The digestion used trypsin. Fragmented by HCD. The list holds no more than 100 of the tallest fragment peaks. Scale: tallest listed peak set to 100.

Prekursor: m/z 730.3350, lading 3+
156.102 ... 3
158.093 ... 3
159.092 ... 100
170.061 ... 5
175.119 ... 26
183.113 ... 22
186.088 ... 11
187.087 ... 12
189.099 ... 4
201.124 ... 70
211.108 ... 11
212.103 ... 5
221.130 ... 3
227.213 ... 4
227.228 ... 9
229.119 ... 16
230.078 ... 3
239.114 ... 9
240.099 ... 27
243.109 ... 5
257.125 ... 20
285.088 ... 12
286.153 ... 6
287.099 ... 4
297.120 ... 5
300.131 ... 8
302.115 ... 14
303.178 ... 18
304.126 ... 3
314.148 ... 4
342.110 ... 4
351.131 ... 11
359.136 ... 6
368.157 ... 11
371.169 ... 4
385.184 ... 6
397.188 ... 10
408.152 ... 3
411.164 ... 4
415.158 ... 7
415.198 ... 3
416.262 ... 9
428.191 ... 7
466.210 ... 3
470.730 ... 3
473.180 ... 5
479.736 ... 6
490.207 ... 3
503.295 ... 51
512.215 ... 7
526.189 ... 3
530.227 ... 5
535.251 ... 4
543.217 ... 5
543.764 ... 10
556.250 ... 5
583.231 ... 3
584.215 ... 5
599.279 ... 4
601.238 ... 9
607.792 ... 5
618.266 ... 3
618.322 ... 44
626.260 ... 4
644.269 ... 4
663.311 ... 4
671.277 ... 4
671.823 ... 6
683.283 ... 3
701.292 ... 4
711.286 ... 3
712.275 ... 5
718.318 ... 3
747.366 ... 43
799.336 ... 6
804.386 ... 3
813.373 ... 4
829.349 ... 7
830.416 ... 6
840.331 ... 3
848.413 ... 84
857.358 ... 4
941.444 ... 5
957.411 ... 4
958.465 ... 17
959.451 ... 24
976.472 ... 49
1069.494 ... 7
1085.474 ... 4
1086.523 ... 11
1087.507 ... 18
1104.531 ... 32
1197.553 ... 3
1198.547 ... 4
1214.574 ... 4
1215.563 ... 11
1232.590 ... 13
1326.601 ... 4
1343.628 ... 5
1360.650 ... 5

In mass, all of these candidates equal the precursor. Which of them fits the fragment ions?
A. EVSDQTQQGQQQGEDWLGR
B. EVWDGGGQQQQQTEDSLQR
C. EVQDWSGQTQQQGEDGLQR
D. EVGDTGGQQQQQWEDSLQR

Selected: B, EVWDGGGQQQQQTEDSLQR. Count the b and y ions that match: 2 for A, 19 for B, 4 for C and 7 for D.

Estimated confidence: very strong
Fragment matches: 175.119 is y1, 303.178 is y2, 416.262 is y3, 503.295 is y4, 618.322 is y5, 747.366 is y6, 848.413 is y7, 976.472 is y8, 1104.531 is y9, 1232.590 is y10, 1360.650 is y11, 229.119 is b2, 415.198 is b3, 530.227 is b4, 644.269 is b6, 701.292 is b7, 829.349 is b8, 957.411 is b9, 1085.474 is b10, 158.093 is y1-NH3, 286.153 is y2-NH3, 958.465 is y8-H2O, 959.451 is y8-NH3, 479.736 is y8-H2O^2, 1086.523 is y9-H2O, 1087.507 is y9-NH3, 543.764 is y9-H2O^2, 1214.574 is y10-H2O, 1215.563 is y10-NH3, 607.792 is y10-H2O^2, 1343.628 is y11-NH3, 671.823 is y11-H2O^2, 211.108 is b2-H2O, 397.188 is b3-H2O, 512.215 is b4-H2O, 626.260 is b6-H2O, 683.283 is b7-H2O, 201.124 is a2, 186.088 is int. GQ, 230.078 is int. DGG, 243.109 is int. GGQ, 257.125 is int. QQ, 287.099 is int. DGGG, 300.131 is int. GGGQ, 302.115 is int. WD, 314.148 is int. GQQ, 359.136 is int. WDG, 371.169 is int. GGQQ, 385.184 is int. QQQ, 159.092 is imm. W